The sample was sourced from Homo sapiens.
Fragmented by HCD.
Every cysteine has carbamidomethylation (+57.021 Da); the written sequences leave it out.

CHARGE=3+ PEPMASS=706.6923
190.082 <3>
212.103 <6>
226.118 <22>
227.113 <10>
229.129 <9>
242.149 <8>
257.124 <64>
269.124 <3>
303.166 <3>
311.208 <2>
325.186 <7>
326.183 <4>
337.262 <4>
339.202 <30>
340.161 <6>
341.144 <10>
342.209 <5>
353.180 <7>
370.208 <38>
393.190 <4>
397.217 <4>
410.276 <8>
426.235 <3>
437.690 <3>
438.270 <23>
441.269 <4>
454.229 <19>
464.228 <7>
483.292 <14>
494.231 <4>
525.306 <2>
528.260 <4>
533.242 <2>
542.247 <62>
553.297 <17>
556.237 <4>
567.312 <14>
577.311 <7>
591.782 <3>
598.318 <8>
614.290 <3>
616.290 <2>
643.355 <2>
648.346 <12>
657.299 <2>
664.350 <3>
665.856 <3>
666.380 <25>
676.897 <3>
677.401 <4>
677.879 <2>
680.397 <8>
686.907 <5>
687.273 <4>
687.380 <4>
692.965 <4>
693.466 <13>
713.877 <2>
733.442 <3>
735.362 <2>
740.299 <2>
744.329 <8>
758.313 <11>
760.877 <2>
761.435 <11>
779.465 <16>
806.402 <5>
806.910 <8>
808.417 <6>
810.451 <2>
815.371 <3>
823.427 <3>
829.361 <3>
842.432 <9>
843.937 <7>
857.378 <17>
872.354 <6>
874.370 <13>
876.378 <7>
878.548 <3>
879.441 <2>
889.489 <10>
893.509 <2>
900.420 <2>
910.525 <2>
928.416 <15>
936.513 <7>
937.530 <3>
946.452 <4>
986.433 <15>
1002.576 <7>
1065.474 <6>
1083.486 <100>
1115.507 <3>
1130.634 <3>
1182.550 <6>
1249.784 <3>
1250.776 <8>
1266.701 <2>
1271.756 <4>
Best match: (+43.01)-NVLLDPQLVPGGGASEMAVAH, 99%
Mods: carbamylation on the N-terminus | Molecular formula: C91H148N26O30S | Mass error: -1.2 ppm | Explained intensity: 58% | Bond coverage: 15 of 20 | Taxon: Homo sapiens
Marked peaks:
212.103: int(PGG)
226.118: int(PQ)
227.113: y(2)
229.129: a(2)
242.149: int(QL)
257.124: b(2)
269.124: int(PGGG)
326.183: y(3)
339.202: int(PQL)
340.161: int(PGGGA)
341.144: int(DPQ)
342.209: a(3)
353.180: b(3)-NH3
370.208: b(3)
397.217: y(4)
438.270: int(PQLV)
441.269: int(VLLD)
454.229: int(LDPQ)
483.292: b(4)
528.260: y(5)
533.242: y(12)-H2O++
542.247: y(12)++
591.782: y(13)++
598.318: b(5)
657.299: y(6)
744.329: y(7)
760.877: y(16)++
806.402: b(7)-NH3
815.371: y(8)
823.427: b(7)
936.513: b(8)
986.433: y(11)
1065.474: y(12)-H2O
1083.486: y(12)
1182.550: y(13)